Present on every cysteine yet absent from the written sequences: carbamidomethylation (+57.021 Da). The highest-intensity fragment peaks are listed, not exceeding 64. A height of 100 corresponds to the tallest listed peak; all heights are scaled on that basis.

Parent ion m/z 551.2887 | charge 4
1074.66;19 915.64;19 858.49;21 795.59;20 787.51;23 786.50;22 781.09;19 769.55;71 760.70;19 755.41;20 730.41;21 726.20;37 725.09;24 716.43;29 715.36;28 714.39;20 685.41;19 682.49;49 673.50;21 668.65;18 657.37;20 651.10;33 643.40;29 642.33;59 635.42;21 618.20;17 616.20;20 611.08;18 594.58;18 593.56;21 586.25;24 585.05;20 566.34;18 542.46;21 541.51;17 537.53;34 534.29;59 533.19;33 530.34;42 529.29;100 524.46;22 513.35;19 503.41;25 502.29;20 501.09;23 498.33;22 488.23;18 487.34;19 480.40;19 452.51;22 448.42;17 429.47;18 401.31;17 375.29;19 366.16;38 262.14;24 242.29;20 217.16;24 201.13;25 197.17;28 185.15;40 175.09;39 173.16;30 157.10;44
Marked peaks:
m/z 175.09: y1 +R
m/z 487.34: y4 +GRV
m/z 616.20: y5 +E
m/z 786.50: y7 +IG
m/z 401.31: b4
m/z 157.10: y1-H2O
m/z 185.15: a2
m/z 529.29: b5 or y10²⁺
m/z 673.50: y6 or b12²⁺
m/z 858.49: b8 or b16²⁺
Proposed sequence: [Gln->pyro-Glu]-QTSTQTVEMRTVAIGEGRVR
Conf.: 65%
Lower-ranked matches: nothing close

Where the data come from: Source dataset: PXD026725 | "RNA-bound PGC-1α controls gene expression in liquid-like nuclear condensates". Species: Mus musculus. Enzyme used for proteolysis: trypsin. The fragment scans are low resolution (about ±0.5 m/z).